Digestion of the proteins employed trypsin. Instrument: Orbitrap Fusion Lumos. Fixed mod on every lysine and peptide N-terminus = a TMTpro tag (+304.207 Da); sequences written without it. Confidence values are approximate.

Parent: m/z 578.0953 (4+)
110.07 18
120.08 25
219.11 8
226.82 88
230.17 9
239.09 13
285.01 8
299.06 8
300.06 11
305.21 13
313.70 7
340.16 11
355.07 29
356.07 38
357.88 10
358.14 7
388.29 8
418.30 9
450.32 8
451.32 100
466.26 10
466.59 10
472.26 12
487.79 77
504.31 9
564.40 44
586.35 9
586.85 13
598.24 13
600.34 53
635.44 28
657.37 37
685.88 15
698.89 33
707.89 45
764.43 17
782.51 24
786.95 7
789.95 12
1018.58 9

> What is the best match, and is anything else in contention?
1. RQAVTNPQNTLFAIK: 0.99

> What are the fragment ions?
immonium F = 120.08; internal FA = 219.11; tag ion = 305.21; internal NPQ = 340.16; y1 = 451.32; b6^2+ = 487.79; y2 = 564.40; b8^2+ = 600.34; y3 = 635.44; b9^2+ = 657.37; b10-18^2+ = 698.89; b10^2+ = 707.89; b11^2+ = 764.43; y4 = 782.51